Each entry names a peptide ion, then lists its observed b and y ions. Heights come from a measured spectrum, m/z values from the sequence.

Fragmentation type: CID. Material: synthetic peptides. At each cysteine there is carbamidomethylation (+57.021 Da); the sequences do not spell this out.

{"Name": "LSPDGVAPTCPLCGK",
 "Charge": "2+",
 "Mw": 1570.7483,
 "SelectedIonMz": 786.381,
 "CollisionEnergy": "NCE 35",
 "peakList": [[298.176, 1, "b3"], [364.165, 1, "y3"], [413.203, 1, "b4"], [418.194, 1, "y7^2"], [470.225, 1, "b5"], [477.249, 1, "y4"], [502.239, 1, "y9^2"], [569.293, 2, "b6"], [574.302, 2, "y5"], [580.284, 1, "y11^2"], [637.797, 1, "y12^2"], [640.330, 6, "b7"], [686.323, 100, "y13^2"], [729.839, 4, "y14^2"], [734.332, 1, "y6"], [737.383, 1, "b8"], [835.380, 1, "y7"], [838.430, 1, "b9"], [932.433, 8, "y8"], [998.461, 2, "b10"], [1003.470, 6, "y9"], [1095.514, 3, "b11"], [1102.538, 2, "y10"], [1159.560, 1, "y11"], [1208.598, 1, "b12"], [1274.587, 1, "y12"], [1368.629, 1, "b13"], [1371.640, 1, "y13"], [1425.650, 1, "b14"]]}

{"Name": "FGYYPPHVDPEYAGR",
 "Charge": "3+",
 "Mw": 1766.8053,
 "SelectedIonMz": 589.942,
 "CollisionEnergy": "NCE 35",
 "peakList": [[205.097, 5, "b2"], [232.140, 1, "y2"], [233.624, 1, "y4^2"], [303.178, 1, "y3"], [346.672, 9, "y6^2"], [368.160, 20, "b3"], [466.241, 3, "y4"], [481.232, 2, "b8^2"], [522.249, 10, "y9^2"], [531.224, 11, "b4"], [538.745, 9, "b9^2"], [595.283, 1, "y5"], [619.302, 100, "y11^2"], [628.277, 1, "b5"], [651.793, 1, "b11^2"], [692.336, 15, "y6"], [700.833, 67, "y12^2"], [725.329, 1, "b6"], [733.325, 1, "b12^2"], [782.365, 44, "y13^2"], [797.354, 1, "b14^2"], [807.363, 3, "y7"], [810.876, 54, "y14^2"], [862.388, 1, "b7"], [906.432, 2, "y8"], [961.457, 1, "b8"], [1076.484, 3, "b9"], [1140.543, 1, "y10"], [1237.596, 1, "y11"]]}

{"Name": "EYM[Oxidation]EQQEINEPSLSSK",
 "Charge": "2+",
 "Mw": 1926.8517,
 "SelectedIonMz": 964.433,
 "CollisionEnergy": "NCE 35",
 "peakList": [[293.113, 1, "b2"], [321.177, 9, "y3"], [431.219, 1, "y8^2"], [434.261, 3, "y4"], [440.149, 2, "b3"], [521.293, 3, "y5"], [552.283, 2, "y10^2"], [569.191, 2, "b4"], [616.312, 1, "y11^2"], [618.346, 100, "y6"], [680.341, 4, "y12^2"], [697.250, 5, "b5"], [747.388, 26, "y7"], [818.380, 8, "y14^2"], [825.308, 9, "b6"], [861.431, 68, "y8"], [954.351, 5, "b7"], [974.515, 27, "y9"], [1067.435, 23, "b8"], [1103.558, 29, "y10"], [1181.478, 9, "b9"], [1231.616, 24, "y11"], [1310.521, 40, "b10"], [1359.675, 7, "y12"], [1407.573, 1, "b11"], [1488.718, 7, "y13"], [1494.605, 1, "b12"], [1607.689, 8, "b13"], [1635.753, 1, "y14"], [1694.721, 3, "b14"], [1781.753, 1, "b15"]]}

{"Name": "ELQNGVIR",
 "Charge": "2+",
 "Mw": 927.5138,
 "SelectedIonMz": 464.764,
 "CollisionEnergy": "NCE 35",
 "peakList": [[175.119, 38, "y1"], [243.134, 10, "b2"], [279.672, 3, "y5^2"], [288.203, 100, "y2"], [343.701, 35, "y6^2"], [371.193, 6, "b3"], [387.271, 15, "y3"], [400.243, 6, "y7^2"], [444.293, 41, "y4"], [485.235, 2, "b4"], [542.257, 4, "b5"], [558.336, 55, "y5"], [641.325, 3, "b6"], [686.394, 20, "y6"], [754.409, 5, "b7"], [799.478, 1, "y7"]]}

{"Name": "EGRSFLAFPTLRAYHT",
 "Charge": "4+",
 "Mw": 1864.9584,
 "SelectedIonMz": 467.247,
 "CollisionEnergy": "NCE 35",
 "peakList": [[187.071, 1, "b2"], [254.142, 1, "y6^3"], [257.124, 2, "y2"], [289.140, 1, "b5^2"], [320.175, 17, "y8^3"], [324.167, 1, "y5^2"], [343.172, 1, "b3"], [345.682, 6, "b6^2"], [369.198, 26, "y9^3"], [381.201, 7, "b7^2"], [392.877, 17, "y10^3"], [420.188, 3, "y3"], [430.572, 14, "y11^3"], [454.735, 8, "b8^2"], [459.254, 1, "b12^3"], [479.594, 100, "y12^3"], [479.759, 100, "y8^2"], [491.225, 1, "y4"], [508.605, 1, "y13^3"], [537.288, 1, "b14^3"], [553.293, 69, "y9^2"], [553.785, 54, "b10^2"], [577.273, 3, "b5"], [582.974, 1, "b15^3"], [588.812, 96, "y10^2"], [610.327, 1, "b11^2"], [645.354, 10, "y11^2"], [647.326, 1, "y5"], [690.357, 2, "b6"], [723.896, 1, "b13^2"], [760.410, 1, "y6"], [761.394, 3, "b7"], [762.404, 1, "y13^2"], [805.428, 1, "b14^2"], [840.454, 1, "y14^2"], [861.458, 1, "y7"], [908.462, 1, "b8"], [958.510, 1, "y8"]]}

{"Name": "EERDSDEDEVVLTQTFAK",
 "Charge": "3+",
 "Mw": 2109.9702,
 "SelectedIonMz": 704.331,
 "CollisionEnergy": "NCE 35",
 "peakList": [[208.100, 1, "b3^2"], [218.150, 4, "y2"], [233.637, 3, "y4^2"], [259.092, 3, "b2"], [309.130, 1, "b5^2"], [348.190, 2, "y6^2"], [365.218, 7, "y3"], [415.194, 1, "b3"], [431.165, 4, "b7^2"], [454.266, 7, "y8^2"], [466.266, 11, "y4"], [530.221, 7, "b4"], [553.199, 9, "b9^2"], [568.322, 4, "y10^2"], [594.325, 21, "y5"], [602.734, 26, "b10^2"], [617.253, 5, "b5"], [625.835, 4, "y11^2"], [652.268, 32, "b11^2"], [690.356, 8, "y12^2"], [695.372, 100, "y6"], [708.810, 2, "b12^2"], [732.279, 8, "b6"], [759.334, 21, "b13^2"], [791.386, 5, "y14^2"], [808.456, 24, "y7"], [823.363, 17, "b14^2"], [861.322, 8, "b7"], [873.887, 7, "b15^2"], [907.525, 23, "y8"], [947.421, 12, "b16^2"], [976.349, 7, "b8"], [982.940, 18, "b17^2"], [991.471, 2, "y17^2"], [1006.593, 3, "y9"], [1105.392, 4, "b9"], [1135.636, 2, "y10"], [1204.460, 10, "b10"], [1250.663, 1, "y11"], [1303.528, 2, "b11"], [1416.613, 1, "b12"]]}

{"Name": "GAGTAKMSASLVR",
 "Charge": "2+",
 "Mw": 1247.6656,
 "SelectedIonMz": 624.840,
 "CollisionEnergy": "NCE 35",
 "peakList": [[175.119, 1, "y1"], [186.087, 1, "b3"], [274.187, 2, "y2"], [287.135, 4, "b4"], [309.157, 1, "b7^2"], [358.172, 8, "b5"], [382.210, 1, "y7^2"], [387.271, 3, "y3"], [388.192, 1, "b9^2"], [446.258, 11, "y8^2"], [474.303, 12, "y4"], [481.776, 9, "y9^2"], [486.267, 8, "b6"], [488.250, 2, "b11^2"], [532.300, 11, "y10^2"], [537.784, 3, "b12^2"], [545.341, 11, "y5"], [560.811, 26, "y11^2"], [596.329, 10, "y12^2"], [617.308, 27, "b7"], [632.373, 42, "y6"], [704.340, 5, "b8"], [763.413, 100, "y7"], [775.377, 5, "b9"], [862.409, 2, "b10"], [891.508, 47, "y8"], [962.545, 18, "y9"], [975.493, 4, "b11"], [1063.593, 1, "y10"], [1074.561, 13, "b12"], [1120.614, 3, "y11"]]}

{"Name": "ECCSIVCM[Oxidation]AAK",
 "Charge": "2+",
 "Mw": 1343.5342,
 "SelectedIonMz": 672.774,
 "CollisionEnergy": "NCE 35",
 "peakList": [[218.150, 6, "y2"], [289.187, 3, "y3"], [290.081, 5, "b2"], [348.164, 1, "y6^2"], [436.222, 9, "y4"], [450.111, 2, "b3"], [528.238, 9, "y9^2"], [537.143, 2, "b4"], [596.253, 76, "y5"], [608.253, 5, "y10^2"], [650.227, 19, "b5"], [695.321, 100, "y6"], [749.296, 5, "b6"], [808.406, 11, "y7"], [895.438, 14, "y8"], [909.326, 2, "b7"], [1055.468, 16, "y9"], [1056.362, 10, "b8"], [1127.399, 3, "b9"], [1198.436, 4, "b10"], [1215.499, 1, "y10"]]}

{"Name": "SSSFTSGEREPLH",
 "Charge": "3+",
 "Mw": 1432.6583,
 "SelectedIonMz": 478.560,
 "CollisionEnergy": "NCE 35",
 "peakList": [[156.077, 1, "y1"], [175.071, 5, "b2"], [183.610, 1, "y3^2"], [262.103, 1, "b3"], [269.161, 1, "y2"], [326.182, 1, "y5^2"], [366.214, 1, "y3"], [419.214, 3, "y7^2"], [462.730, 7, "y8^2"], [470.212, 1, "b9^2"], [495.256, 1, "y4"], [510.219, 1, "b5"], [513.254, 15, "y9^2"], [534.733, 1, "b10^2"], [583.260, 1, "b11^2"], [586.788, 23, "y10^2"], [597.251, 1, "b6"], [630.304, 100, "y11^2"], [639.802, 1, "b12^2"], [651.357, 1, "y5"], [654.273, 1, "b7"], [673.820, 5, "y12^2"], [780.400, 1, "y6"], [783.316, 1, "b8"], [837.421, 1, "y7"], [924.453, 1, "y8"], [939.417, 1, "b9"], [1025.501, 1, "y9"], [1068.459, 1, "b10"]]}

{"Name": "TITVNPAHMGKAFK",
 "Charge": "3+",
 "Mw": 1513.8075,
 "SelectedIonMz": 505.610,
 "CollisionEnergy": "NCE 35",
 "peakList": [[147.113, 1, "y1"], [147.594, 1, "y2^2"], [183.113, 1, "y3^2"], [215.139, 8, "b2"], [247.160, 1, "y4^2"], [294.181, 1, "y2"], [316.187, 1, "b3"], [341.191, 1, "y6^2"], [365.218, 1, "y3"], [415.255, 1, "b4"], [445.239, 1, "y8^2"], [483.247, 1, "b9^2"], [493.313, 1, "y4"], [493.766, 12, "y9^2"], [529.298, 1, "b5"], [550.335, 1, "y5"], [550.787, 2, "y10^2"], [600.321, 4, "y11^2"], [611.324, 1, "b12^2"], [626.351, 1, "b6"], [650.845, 100, "y12^2"], [681.375, 1, "y6"], [684.858, 1, "b13^2"], [697.388, 1, "b7"], [707.387, 1, "y13^2"], [818.434, 1, "y7"], [834.447, 1, "b8"], [889.471, 1, "y8"], [986.524, 1, "y9"], [1150.604, 1, "b11"]]}

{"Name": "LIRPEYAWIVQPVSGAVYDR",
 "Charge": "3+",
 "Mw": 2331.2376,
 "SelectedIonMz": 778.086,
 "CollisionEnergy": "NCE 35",
 "peakList": [[227.108, 1, "y3^2"], [227.175, 1, "b2"], [290.146, 2, "y2"], [383.277, 4, "b3"], [384.188, 1, "y7^2"], [422.240, 1, "b7^2"], [453.209, 11, "y3"], [480.329, 1, "b4"], [482.248, 37, "y9^2"], [515.279, 10, "b8^2"], [546.278, 10, "y10^2"], [552.278, 5, "y4"], [571.821, 50, "b9^2"], [595.812, 5, "y11^2"], [609.372, 1, "b5"], [621.356, 56, "b10^2"], [623.315, 6, "y5"], [652.354, 3, "y12^2"], [680.336, 21, "y6"], [685.385, 73, "b11^2"], [733.911, 8, "b12^2"], [745.394, 3, "y13^2"], [767.368, 18, "y7"], [772.435, 1, "b6"], [843.472, 4, "b7"], [866.437, 6, "y8"], [890.991, 8, "b16^2"], [926.965, 1, "y16^2"], [963.489, 100, "y9"], [975.491, 1, "y17^2"], [1022.057, 4, "b18^2"], [1029.552, 14, "b8"], [1053.542, 1, "y18^2"], [1079.570, 2, "b19^2"], [1091.548, 25, "y10"], [1142.636, 17, "b9"], [1190.616, 7, "y11"], [1241.704, 8, "b10"], [1303.700, 1, "y12"], [1369.763, 12, "b11"]]}

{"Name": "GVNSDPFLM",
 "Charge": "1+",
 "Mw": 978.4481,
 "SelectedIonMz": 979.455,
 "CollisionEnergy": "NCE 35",
 "peakList": [[358.172, 5, "b4"], [410.211, 1, "y3"], [473.199, 4, "b5"], [507.264, 47, "y4"], [570.252, 1, "b6"], [622.291, 4, "y5"], [709.323, 2, "y6"], [717.320, 21, "b7"], [823.365, 6, "y7"], [830.404, 100, "b8"], [922.434, 1, "y8"]]}

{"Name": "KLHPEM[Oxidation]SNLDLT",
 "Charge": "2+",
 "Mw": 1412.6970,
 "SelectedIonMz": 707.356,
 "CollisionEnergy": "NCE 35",
 "peakList": [[233.150, 3, "y2"], [242.186, 4, "b2"], [348.177, 1, "y3"], [376.692, 1, "b6^2"], [379.245, 32, "b3"], [420.208, 1, "b7^2"], [461.261, 1, "y4"], [476.298, 1, "b4"], [477.229, 3, "b8^2"], [533.771, 8, "b9^2"], [575.304, 4, "y5"], [586.766, 1, "y10^2"], [591.285, 54, "b10^2"], [605.341, 5, "b5"], [643.308, 1, "y11^2"], [647.827, 100, "b11^2"], [662.336, 2, "y6"], [752.376, 6, "b6"], [809.371, 2, "y7"], [839.408, 3, "b7"], [938.414, 2, "y8"], [953.451, 8, "b8"], [1035.466, 35, "y9"], [1066.535, 12, "b9"], [1172.525, 6, "y10"], [1181.562, 15, "b10"], [1285.609, 1, "y11"], [1294.646, 1, "b11"]]}

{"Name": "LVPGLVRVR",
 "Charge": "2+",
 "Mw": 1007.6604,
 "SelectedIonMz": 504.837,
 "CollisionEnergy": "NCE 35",
 "peakList": [[175.119, 2, "y1"], [213.160, 3, "b2"], [265.182, 1, "y4^2"], [274.187, 1, "y2"], [310.213, 1, "b3"], [350.235, 1, "y6^2"], [367.234, 1, "b4"], [398.761, 100, "y7^2"], [417.782, 1, "b8^2"], [430.288, 1, "y3"], [448.295, 4, "y8^2"], [480.318, 1, "b5"], [529.357, 1, "y4"], [579.386, 1, "b6"], [642.441, 1, "y5"], [699.462, 1, "y6"], [735.488, 1, "b7"], [796.515, 12, "y7"], [834.556, 3, "b8"], [895.584, 1, "y8"]]}